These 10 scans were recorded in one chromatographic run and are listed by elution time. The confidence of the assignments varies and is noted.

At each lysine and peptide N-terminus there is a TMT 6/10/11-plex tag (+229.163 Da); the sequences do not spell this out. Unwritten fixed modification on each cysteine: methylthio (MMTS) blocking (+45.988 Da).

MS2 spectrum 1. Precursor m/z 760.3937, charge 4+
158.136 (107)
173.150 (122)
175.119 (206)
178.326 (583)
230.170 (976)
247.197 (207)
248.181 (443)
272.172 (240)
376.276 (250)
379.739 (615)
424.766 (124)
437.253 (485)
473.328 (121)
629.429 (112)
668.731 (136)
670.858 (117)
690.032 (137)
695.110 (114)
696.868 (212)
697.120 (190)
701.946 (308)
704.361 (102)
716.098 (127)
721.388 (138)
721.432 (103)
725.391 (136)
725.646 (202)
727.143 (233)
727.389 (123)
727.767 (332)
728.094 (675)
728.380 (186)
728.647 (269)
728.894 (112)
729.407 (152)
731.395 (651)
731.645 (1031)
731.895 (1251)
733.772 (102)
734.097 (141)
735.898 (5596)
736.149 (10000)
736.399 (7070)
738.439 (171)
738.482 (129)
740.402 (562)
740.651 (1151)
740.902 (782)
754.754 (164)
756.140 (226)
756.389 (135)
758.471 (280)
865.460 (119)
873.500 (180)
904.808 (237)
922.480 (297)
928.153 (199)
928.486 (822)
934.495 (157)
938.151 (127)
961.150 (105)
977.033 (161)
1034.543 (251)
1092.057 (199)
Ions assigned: y1 at 175.12; intact tag at 230.17; y2 at 272.17; y4^2+ at 379.74; b4^2+ at 424.77; y5^2+ at 437.25; y3 at 629.43; b8^2+ at 670.86; precursor-H3PO4^4+ at 735.90; precursor-H3PO4^4+ isotope at 736.15; precursor-H3PO4^4+ 2nd isotope at 736.40; precursor-NH3^4+ at 756.14; precursor-NH3^4+ isotope at 756.39; y4 at 758.47; y11-H3PO4^2+ at 865.46; y5 at 873.50; b12-H3PO4^2+ at 977.03; b13-H3PO4^2+ at 1034.54; b14-H3PO4^2+ at 1092.06
ID: KSSSFSEEKGES(+79.97)DDEKPR
ID confidence: 90%
Precursor error: +1.3 ppm | Order not fixed by the main ion series: K1-S4, F5-E8, K9-D13

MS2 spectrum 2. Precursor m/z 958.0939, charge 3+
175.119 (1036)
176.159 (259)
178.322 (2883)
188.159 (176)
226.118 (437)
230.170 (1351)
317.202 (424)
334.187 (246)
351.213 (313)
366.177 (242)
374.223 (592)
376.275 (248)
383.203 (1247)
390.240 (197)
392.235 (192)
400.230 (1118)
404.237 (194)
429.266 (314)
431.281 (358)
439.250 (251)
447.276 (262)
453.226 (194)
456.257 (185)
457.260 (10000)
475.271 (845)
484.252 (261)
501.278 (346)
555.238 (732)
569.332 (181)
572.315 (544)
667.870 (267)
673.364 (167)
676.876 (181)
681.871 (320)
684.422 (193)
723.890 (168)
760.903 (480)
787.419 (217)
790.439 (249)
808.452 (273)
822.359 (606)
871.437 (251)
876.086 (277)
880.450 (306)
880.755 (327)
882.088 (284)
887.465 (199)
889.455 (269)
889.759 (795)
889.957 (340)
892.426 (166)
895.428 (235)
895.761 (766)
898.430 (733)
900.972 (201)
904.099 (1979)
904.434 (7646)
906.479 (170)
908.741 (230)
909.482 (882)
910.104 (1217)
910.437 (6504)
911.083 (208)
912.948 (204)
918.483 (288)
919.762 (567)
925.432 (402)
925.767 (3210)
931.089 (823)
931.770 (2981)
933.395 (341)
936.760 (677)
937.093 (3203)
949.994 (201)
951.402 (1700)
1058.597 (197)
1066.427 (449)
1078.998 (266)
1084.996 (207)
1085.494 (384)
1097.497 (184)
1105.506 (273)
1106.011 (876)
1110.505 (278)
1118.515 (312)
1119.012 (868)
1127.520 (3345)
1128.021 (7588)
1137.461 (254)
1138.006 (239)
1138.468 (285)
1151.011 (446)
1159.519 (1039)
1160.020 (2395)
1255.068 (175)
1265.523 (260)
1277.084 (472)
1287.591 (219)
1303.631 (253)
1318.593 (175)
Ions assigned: y1 at 175.12; intact tag at 230.17; b1 at 317.20; int(PPR) at 351.21; b2 at 374.22; y3-NH3 at 383.20; y3 at 400.23; b6-H3PO4^2+ at 404.24; b6^2+ at 453.23; b3-H3PO4 at 457.26; y4-NH3 at 484.25; y4 at 501.28; b3 at 555.24; y5 at 572.32; y6 at 673.36; b12-H3PO4^2+ at 681.87; y7 at 822.36; precursor-H3PO4^3+ at 925.43; y8-H2O at 933.40; precursor-CH4SO^3+ at 936.76; y8 at 951.40; y9 at 1066.43; y21-CH4SO^2+ at 1127.52; y21-CH4SO^2+ isotope at 1128.02; y10 at 1137.46; y10 isotope at 1138.47; y21-NH3^2+ at 1151.01; y21^2+ at 1159.52; y21^2+ isotope at 1160.02; y11 at 1265.52
ID: SGT(+79.97)PPRPGSVTNM(+15.99)QADECTATPQR
ID confidence: 99%
Precursor error: +1.6 ppm | Order not fixed by the main ion series: P4-R6, P7-M13, P22-Q23

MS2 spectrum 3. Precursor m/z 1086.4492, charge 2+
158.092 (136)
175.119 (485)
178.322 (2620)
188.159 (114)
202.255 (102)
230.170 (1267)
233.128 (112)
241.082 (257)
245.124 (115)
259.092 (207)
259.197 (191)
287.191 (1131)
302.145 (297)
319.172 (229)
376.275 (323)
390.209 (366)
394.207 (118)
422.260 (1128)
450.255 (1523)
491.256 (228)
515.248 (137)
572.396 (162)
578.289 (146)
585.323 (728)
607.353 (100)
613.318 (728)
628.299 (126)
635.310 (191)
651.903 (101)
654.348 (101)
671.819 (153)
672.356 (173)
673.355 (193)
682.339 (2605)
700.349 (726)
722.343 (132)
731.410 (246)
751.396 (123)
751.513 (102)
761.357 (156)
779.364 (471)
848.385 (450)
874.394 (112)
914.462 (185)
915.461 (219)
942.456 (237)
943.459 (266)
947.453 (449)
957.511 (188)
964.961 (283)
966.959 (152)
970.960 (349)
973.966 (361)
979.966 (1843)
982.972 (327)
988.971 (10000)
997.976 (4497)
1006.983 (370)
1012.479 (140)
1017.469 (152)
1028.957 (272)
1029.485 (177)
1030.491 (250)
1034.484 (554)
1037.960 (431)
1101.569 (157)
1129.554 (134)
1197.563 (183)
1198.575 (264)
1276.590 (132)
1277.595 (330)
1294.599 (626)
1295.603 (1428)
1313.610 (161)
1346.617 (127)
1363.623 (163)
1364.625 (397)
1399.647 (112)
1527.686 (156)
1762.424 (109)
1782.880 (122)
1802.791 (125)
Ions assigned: y1-NH3 at 158.09; y1 at 175.12; intact tag at 230.17; y2-NH3 at 245.12; a1 at 259.20; b1 at 287.19; y3-NH3 at 302.15; y3 at 319.17; y4 at 390.21; a2 at 422.26; b2 at 450.26; y5 at 491.26; y6 at 578.29; a3 at 585.32; b3 at 613.32; y7 at 635.31; b4-H3PO4 at 682.34; y8 at 722.34; y9-H2O at 761.36; y9 at 779.36; y10-H3PO4 at 848.39; b6-H3PO4 at 942.46; b6-H3PO4 isotope at 943.46; y11-H3PO4 at 947.45; b7-H3PO4 at 1029.49; y12-H3PO4 at 1034.48; y14-H3PO4 at 1294.60
ID: GYYS(+79.97)PYSVS(+79.97)GSGSTAGSR
ID confidence: 99%
Precursor error: +1.2 ppm | Order not fixed by the main ion series: S4-S9, G16-S17

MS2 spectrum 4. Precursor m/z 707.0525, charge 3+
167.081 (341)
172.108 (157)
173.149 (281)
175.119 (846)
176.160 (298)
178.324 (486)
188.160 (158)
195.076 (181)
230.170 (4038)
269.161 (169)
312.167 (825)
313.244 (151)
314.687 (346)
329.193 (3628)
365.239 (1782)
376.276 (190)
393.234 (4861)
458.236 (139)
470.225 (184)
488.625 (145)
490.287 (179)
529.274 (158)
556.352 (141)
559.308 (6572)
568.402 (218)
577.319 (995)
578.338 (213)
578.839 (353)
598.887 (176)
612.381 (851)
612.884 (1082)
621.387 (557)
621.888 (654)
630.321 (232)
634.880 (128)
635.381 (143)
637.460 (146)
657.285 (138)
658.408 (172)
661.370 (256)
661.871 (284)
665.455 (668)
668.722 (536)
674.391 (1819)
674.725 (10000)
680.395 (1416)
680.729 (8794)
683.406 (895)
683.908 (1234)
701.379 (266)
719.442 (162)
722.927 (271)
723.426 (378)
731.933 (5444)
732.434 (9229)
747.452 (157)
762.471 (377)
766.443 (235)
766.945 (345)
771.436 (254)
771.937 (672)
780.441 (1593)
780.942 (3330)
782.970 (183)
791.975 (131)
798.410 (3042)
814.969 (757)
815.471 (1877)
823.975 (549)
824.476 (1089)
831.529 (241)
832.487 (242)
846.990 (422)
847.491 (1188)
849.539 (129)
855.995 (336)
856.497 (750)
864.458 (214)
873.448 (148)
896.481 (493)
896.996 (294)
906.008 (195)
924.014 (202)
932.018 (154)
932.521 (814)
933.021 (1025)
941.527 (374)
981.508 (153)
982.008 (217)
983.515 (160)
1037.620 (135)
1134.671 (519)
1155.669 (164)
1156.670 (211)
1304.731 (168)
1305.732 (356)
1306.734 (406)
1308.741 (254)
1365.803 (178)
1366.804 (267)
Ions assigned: y1 at 175.12; intact tag at 230.17; y3-NH3 at 312.17; y3 at 329.19; a1 at 365.24; b1 at 393.23; y4 at 458.24; int(PATAE) at 470.23; b2 at 490.29; y5 at 529.27; b3-H3PO4 at 559.31; int(PLK) at 568.40; y9^2+ at 578.34; b7-H3PO4^2+ at 612.38; b7-H3PO4^2+ isotope at 612.88; y6 at 630.32; y10^2+ at 634.88; y10^2+ isotope at 635.38; b3 at 657.29; b7^2+ at 661.37; b7^2+ isotope at 661.87; int(PPLK) at 665.46; precursor-H3PO4^3+ at 674.39; y11^2+ at 683.41; y11^2+ isotope at 683.91; precursor-NH3^3+ at 701.38; y12-H2O^2+ at 722.93; y12-NH3^2+ at 723.43; y12^2+ at 731.93; y12^2+ isotope at 732.43; y13-H3PO4^2+ at 766.44; y13-H3PO4^2+ isotope at 766.95; y8 at 798.41; y14-H3PO4^2+ at 814.97; b12-H3PO4^2+ at 846.99; y9 at 1155.67; y9 isotope at 1156.67; y11 at 1365.80; y11 isotope at 1366.80
ID: YPS(+79.97)PPLKPATAEPGR
ID confidence: 99%
Precursor error: +3.6 ppm | Order not fixed by the main ion series: P8-A9, P13-G14

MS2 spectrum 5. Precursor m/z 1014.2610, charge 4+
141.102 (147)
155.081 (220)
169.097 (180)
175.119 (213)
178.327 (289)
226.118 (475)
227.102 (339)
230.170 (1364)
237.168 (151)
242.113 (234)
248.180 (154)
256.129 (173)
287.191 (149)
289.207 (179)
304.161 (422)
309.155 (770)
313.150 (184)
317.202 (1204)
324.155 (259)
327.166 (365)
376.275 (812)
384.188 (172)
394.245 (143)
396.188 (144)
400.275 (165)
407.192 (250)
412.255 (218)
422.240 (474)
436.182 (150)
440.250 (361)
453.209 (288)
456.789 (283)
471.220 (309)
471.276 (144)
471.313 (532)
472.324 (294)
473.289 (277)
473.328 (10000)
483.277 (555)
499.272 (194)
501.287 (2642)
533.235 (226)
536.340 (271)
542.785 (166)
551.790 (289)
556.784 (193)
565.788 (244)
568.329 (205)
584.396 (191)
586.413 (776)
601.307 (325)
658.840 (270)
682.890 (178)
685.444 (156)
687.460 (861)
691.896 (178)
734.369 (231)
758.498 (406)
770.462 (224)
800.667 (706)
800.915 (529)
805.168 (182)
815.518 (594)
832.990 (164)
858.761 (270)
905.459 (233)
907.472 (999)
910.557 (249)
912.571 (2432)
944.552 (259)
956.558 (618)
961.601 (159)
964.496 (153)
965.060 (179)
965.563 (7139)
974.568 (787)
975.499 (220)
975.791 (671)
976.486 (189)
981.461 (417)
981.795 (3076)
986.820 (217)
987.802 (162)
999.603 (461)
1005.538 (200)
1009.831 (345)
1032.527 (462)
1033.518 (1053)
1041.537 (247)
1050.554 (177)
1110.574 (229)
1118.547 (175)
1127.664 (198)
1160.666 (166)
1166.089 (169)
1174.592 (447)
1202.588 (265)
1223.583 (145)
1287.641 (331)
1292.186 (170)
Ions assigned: int(PA-CO) at 141.10; int(PG) at 155.08; int(PA) at 169.10; int(PGA) at 226.12; int(PE) at 227.10; intact tag at 230.17; y2^2+ at 237.17; int(SPG) at 242.11; int(PAS) at 256.13; a1 at 289.21; int(PASG) at 313.15; b1 at 317.20; int(PEP) at 324.16; int(PGAT) at 327.17; y1 at 376.28; int(PASGA) at 384.19; int(PPPD) at 407.19; int(PGATI) at 440.25; y7^2+ at 456.79; int(PASGAS) at 471.22; a3 at 473.29; y2 at 473.33; b3-H2O at 483.28; b3 at 501.29; y3 at 586.41; y13-H2O^2+ at 682.89; y4 at 687.46; y13^2+ at 691.90; y5 at 758.50; y6 at 815.52; b7 at 907.47; y7 at 912.57; b8 at 964.50; y8 at 999.60; b18^2+ at 1033.52; b19-H3PO4^2+ at 1041.54; y10 at 1127.66; b21-H3PO4^2+ at 1174.59; b21^2+ at 1223.58; b23-H3PO4^2+ at 1287.64; y23^2+ at 1292.19
ID: SPSPPPDGS(+79.97)PAATPEIRVNHEPEPASGASPGATIPK
ID confidence: 90%
Alternative assignments: SPSPPPDGSPAAT(+79.97)PEIRVNHEPEPASGASPGATIPK, 5%
These differ only in where the modification sits.
Precursor error: -2.5 ppm | Order not fixed by the main ion series: P2-S3, P4-D7, S9-T13, P14-V18, N19-E21, P22-E23, P24-S26, G27-A28

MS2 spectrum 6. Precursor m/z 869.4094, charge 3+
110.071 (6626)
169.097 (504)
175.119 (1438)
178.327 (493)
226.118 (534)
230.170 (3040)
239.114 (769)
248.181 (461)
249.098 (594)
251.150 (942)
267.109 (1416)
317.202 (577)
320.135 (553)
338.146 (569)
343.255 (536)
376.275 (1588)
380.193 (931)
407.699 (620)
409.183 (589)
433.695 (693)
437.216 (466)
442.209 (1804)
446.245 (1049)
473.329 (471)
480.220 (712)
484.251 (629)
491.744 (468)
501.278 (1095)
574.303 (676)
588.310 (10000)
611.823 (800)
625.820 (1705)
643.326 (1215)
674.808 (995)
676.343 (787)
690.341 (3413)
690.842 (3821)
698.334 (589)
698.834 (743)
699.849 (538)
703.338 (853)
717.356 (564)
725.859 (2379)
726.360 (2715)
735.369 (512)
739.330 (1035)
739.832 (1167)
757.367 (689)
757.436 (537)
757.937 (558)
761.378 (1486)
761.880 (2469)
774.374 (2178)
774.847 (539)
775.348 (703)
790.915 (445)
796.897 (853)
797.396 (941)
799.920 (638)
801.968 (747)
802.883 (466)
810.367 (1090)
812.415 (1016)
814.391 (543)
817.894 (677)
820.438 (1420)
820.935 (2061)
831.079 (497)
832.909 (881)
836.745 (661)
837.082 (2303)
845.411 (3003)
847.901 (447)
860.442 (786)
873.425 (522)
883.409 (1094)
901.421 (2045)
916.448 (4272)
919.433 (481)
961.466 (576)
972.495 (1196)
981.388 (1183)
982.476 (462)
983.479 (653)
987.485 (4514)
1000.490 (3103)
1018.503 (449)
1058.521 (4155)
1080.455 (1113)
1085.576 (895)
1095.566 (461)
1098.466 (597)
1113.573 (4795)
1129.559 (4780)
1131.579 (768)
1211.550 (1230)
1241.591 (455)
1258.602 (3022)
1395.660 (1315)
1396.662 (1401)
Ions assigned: H immonium at 110.07; int(PA) at 169.10; y1 at 175.12; int(PAG) at 226.12; intact tag at 230.17; int(HE-CO) at 239.11; int(HE-H2O) at 249.10; int(LH) at 251.15; int(HE) at 267.11; b1 at 317.20; int(HEA-H2O) at 320.14; int(HEA) at 338.15; int(LHE) at 380.19; int(HEAA) at 409.18; b2 at 446.25; y5-NH3 at 484.25; y5 at 501.28; b3 at 574.30; y6 at 588.31; b10-H3PO4^2+ at 625.82; b4-H3PO4 at 643.33; b10^2+ at 674.81; b11-H3PO4^2+ at 690.34; b11-H3PO4^2+ isotope at 690.84; y15^2+ at 698.33; y15^2+ isotope at 698.83; y7 at 703.34; b12-H3PO4^2+ at 725.86; b12-H3PO4^2+ isotope at 726.36; b11^2+ at 739.33; b11^2+ isotope at 739.83; b5-H3PO4 at 757.37; b13-H3PO4^2+ at 761.38; b13-H3PO4^2+ isotope at 761.88; y8 at 774.37; b12^2+ at 774.85; b12^2+ isotope at 775.35; b14-H3PO4^2+ at 796.90; b14-H3PO4^2+ isotope at 797.40; b13^2+ at 810.37; b6-H3PO4 at 814.39; precursor-H3PO4^3+ at 836.75; y9 at 845.41; b7-H3PO4 at 901.42; y10 at 916.45; b7-H2O at 981.39; y11 at 987.49; b8-H3PO4 at 1000.49; y12 at 1058.52; b8-H2O at 1080.46; b8 at 1098.47; b9-H3PO4 at 1113.57; y13 at 1129.56; b9 at 1211.55; y14 at 1258.60; y15 at 1395.66; y15 isotope at 1396.66
ID: SEQS(+79.97)NGSVLHEAAAAAADSPAGTR
ID confidence: 99%
Precursor error: +3.5 ppm | Order not fixed by the main ion series: S4-V8, P20-T23

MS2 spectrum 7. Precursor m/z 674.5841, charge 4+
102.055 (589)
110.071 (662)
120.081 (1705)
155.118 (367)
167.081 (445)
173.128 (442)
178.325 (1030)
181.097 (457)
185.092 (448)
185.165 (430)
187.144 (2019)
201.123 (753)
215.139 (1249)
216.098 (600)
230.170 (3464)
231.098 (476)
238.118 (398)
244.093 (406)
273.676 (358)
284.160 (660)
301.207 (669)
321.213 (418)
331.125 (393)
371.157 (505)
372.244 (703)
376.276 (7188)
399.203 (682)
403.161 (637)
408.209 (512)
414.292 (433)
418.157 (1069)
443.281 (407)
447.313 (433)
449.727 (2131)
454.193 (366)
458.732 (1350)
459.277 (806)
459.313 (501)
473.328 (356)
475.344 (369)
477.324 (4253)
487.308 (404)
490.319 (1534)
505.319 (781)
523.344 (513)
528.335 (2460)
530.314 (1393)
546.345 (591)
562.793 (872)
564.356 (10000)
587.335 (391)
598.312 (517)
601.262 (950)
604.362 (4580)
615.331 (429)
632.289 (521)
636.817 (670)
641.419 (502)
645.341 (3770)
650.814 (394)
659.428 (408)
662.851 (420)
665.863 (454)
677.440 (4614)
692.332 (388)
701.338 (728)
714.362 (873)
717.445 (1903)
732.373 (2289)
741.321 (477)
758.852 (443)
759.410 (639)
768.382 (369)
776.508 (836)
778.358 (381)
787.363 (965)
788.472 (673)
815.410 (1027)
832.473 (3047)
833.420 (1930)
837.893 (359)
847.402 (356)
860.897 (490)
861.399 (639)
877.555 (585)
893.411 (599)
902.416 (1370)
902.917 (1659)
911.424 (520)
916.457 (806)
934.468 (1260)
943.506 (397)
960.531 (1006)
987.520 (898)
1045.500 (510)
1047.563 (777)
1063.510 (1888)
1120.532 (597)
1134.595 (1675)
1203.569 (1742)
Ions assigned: E immonium at 102.06; F immonium at 120.08; int(TV-CO) at 173.13; int(TV) at 201.12; intact tag at 230.17; int(TE) at 231.10; y3-H2O^2+ at 273.68; b1 at 301.21; int(PTDG) at 371.16; b2 at 372.24; y1 at 376.28; b3 at 459.28; y2-H2O at 459.31; y2 at 477.32; b4 at 530.31; y3-H2O at 546.35; y3 at 564.36; b5 at 645.34; y4-H2O at 659.43; y4 at 677.44; b6-H2O at 714.36; b6 at 732.37; y5 at 776.51; b7-H2O at 815.41; b7 at 833.42; y6 at 877.56; b8-H2O at 916.46; b8 at 934.47; b9-H2O at 1045.50; b9 at 1063.51; b10 at 1120.53; b11-H3PO4 at 1203.57
ID: AASADSTTEGT(+79.97)PTDGFTVLSTK
ID confidence: 90%
Alternative assignments: AASADSTTEGTPT(+79.97)DGFTVLSTK, 5%
These differ only in where the modification sits.
Precursor error: +1.1 ppm | Order not fixed by the main ion series: T11-F16

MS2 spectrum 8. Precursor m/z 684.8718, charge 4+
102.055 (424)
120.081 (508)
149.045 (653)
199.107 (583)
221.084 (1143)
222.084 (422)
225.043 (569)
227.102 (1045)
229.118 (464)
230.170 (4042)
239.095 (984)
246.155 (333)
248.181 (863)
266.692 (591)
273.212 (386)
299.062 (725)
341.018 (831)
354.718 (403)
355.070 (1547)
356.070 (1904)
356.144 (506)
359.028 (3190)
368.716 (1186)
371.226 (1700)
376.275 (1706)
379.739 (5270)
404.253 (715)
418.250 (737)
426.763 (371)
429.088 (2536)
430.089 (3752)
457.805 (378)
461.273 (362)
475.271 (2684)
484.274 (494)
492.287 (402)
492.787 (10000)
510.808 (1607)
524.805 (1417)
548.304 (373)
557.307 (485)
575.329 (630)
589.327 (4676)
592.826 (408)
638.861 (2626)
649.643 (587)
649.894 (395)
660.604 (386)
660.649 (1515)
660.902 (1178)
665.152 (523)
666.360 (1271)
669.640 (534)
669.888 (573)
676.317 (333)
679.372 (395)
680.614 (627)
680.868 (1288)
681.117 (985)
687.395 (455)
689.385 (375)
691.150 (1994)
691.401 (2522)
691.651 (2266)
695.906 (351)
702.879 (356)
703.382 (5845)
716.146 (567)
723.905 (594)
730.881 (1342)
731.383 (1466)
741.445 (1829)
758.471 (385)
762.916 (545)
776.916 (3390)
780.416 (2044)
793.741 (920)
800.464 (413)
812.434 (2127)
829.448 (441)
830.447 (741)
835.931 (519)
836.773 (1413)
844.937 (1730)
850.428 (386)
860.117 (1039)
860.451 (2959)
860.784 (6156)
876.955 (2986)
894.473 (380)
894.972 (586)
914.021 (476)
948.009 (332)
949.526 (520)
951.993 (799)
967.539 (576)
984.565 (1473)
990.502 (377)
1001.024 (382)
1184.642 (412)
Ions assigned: E immonium at 102.06; F immonium at 120.08; int(EP-CO) at 199.11; int(EP) at 227.10; int(VE) at 229.12; intact tag at 230.17; y2^2+ at 266.69; int(EPE) at 356.14; b2^2+ at 368.72; y4-NH3^2+ at 371.23; y1 at 376.28; y4^2+ at 379.74; b3^2+ at 418.25; b4^2+ at 475.27; y6-NH3^2+ at 484.27; y6^2+ at 492.79; b5^2+ at 524.81; y7-H2O^2+ at 548.30; y7^2+ at 557.31; b6^2+ at 589.33; y8^2+ at 592.83; b7^2+ at 638.86; y9^2+ at 666.36; precursor-NH3^4+ at 680.61; precursor-NH3^4+ isotope at 680.87; precursor-NH3^4+ 2nd isotope at 681.12; b8^2+ at 703.38; y10^2+ at 730.88; y10^2+ isotope at 731.38; y4-NH3 at 741.45; y4 at 758.47; b9^2+ at 776.92; y11^2+ at 780.42; b10^2+ at 812.43; y12-H2O^2+ at 835.93; y12^2+ at 844.94; b11^2+ at 876.96; y13^2+ at 894.47; y13^2+ isotope at 894.97; b4 at 949.53; y6-NH3 at 967.54; y6 at 984.57; y15^2+ at 1001.02; y8 at 1184.64
ID: CKVNVEVEFAEPEPERK
ID confidence: 99%
Precursor error: -0.5 ppm | Order not fixed by the main ion series: C1-K2, P12-E13, P14-E15

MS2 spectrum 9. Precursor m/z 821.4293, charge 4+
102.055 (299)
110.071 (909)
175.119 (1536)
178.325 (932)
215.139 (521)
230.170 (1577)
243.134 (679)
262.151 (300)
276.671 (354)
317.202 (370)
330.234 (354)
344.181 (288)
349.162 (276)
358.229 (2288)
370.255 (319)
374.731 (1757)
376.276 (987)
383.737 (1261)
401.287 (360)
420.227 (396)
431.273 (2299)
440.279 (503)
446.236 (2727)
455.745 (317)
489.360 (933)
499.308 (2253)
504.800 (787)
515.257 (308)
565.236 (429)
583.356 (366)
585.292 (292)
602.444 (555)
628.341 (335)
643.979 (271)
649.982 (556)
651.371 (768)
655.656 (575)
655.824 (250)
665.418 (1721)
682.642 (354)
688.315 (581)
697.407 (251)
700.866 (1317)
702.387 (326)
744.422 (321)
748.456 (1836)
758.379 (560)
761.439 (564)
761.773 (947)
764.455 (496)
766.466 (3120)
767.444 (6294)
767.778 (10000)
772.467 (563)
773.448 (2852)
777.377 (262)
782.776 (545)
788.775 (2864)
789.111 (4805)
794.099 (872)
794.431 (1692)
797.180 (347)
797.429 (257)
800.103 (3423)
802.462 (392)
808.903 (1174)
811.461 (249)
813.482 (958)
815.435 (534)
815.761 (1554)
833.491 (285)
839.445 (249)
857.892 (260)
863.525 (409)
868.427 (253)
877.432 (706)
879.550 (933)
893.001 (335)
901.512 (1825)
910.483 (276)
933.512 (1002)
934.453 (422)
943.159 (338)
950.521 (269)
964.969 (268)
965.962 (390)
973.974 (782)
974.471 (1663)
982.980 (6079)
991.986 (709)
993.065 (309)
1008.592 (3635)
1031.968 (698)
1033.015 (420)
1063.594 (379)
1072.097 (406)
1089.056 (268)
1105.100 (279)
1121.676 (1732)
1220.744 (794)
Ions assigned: E immonium at 102.06; H immonium at 110.07; y1 at 175.12; intact tag at 230.17; y2 at 262.15; a1 at 330.23; int(TLE) at 344.18; int(PNH) at 349.16; b1 at 358.23; y4 at 446.24; y5-H3PO4 at 515.26; int(PNHTD) at 565.24; y6-H3PO4 at 628.34; int(PPLTLE) at 651.37; b4 at 665.42; y18^3+ at 688.32; y13-H3PO4^2+ at 700.87; b5-H2O at 748.46; y14-H3PO4^2+ at 758.38; b5 at 766.47; y15-H3PO4^2+ at 808.90; y15^2+ at 857.89; y16-H3PO4^2+ at 877.43; b6 at 879.55; y17-H3PO4^2+ at 934.45; y18-H3PO4^2+ at 982.98; b7 at 1008.59; y18^2+ at 1031.97; y20-H3PO4^2+ at 1089.06; b8 at 1121.68; b9 at 1220.74
ID: QPPLTLELVPNHTDSLNSSQRLS(+79.97)PSSR
ID confidence: 80%

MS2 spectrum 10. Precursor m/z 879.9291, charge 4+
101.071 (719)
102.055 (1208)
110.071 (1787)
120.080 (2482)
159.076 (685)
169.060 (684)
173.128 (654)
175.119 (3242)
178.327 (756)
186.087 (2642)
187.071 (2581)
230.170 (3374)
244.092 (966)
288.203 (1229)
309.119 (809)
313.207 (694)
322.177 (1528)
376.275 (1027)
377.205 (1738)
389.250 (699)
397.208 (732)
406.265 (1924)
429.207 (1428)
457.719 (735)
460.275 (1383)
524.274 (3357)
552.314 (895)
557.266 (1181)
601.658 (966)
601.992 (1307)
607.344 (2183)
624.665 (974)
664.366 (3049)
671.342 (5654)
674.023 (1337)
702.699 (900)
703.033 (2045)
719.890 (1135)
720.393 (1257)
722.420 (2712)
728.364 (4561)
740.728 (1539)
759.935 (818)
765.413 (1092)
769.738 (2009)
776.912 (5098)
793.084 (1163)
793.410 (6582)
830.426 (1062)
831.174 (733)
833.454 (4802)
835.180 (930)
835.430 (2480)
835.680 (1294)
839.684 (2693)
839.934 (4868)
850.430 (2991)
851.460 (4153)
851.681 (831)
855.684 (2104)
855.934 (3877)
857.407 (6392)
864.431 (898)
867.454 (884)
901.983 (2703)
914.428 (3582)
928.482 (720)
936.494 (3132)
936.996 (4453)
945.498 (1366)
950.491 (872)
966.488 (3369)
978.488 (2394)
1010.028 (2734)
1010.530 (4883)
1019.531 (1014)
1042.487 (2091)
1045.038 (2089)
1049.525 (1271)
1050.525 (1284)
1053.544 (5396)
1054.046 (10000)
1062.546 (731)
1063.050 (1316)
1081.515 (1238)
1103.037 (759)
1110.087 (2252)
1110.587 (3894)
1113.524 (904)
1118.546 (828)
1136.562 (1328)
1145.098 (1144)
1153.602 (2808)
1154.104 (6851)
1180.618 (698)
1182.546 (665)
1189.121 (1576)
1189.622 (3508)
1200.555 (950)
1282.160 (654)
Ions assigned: Q immonium at 101.07; E immonium at 102.06; H immonium at 110.07; F immonium at 120.08; y1 at 175.12; intact tag at 230.17; int(GEG) at 244.09; y2 at 288.20; b1 at 377.21; y3 at 389.25; b2-CH4SO at 460.28; b2 at 524.27; y4 at 552.31; y13^3+ at 601.66; y13^3+ isotope at 601.99; b3-CH4SO at 607.34; b4-CH4SO at 664.37; b3 at 671.34; y10^2+ at 719.89; y10^2+ isotope at 720.39; y6 at 722.42; b4 at 728.36; y11^2+ at 776.91; b5-CH4SO at 793.41; y12^2+ at 833.45; b6-CH4SO at 850.43; y7 at 851.46; b5 at 857.41; y13^2+ at 901.98; b6 at 914.43; y14-H3PO4^2+ at 936.49; y14-H3PO4^2+ isotope at 937.00; y8 at 966.49; b7-CH4SO at 978.49; y15-H3PO4^2+ at 1010.03; y15-H3PO4^2+ isotope at 1010.53; b7 at 1042.49; b8-CH4SO at 1049.53; b8-CH4SO isotope at 1050.53; y16-H3PO4^2+ at 1053.54; y16-H3PO4^2+ isotope at 1054.05; y9 at 1081.52; y17-H3PO4^2+ at 1110.09; y17-H3PO4^2+ isotope at 1110.59; b8 at 1113.52; b9-CH4SO at 1136.56; y18-H3PO4^2+ at 1153.60; y18-H3PO4^2+ isotope at 1154.10; b9-H2O at 1182.55; y19-H3PO4^2+ at 1189.12; y19-H3PO4^2+ isotope at 1189.62; b9 at 1200.56
ID: M(+15.99)FFGEGQASLSFS(+79.97)HLNKDDEGLYTLR
ID confidence: 80%
Alternative assignments: M(+15.99)FFGEGQASLS(+79.97)FSHLNKDDEGLYTLR, 15%
These differ only in where the modification sits.

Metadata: The sample was taken from Mus musculus. Proteins were cut into peptides with trypsin. Measured on Orbitrap Fusion Lumos.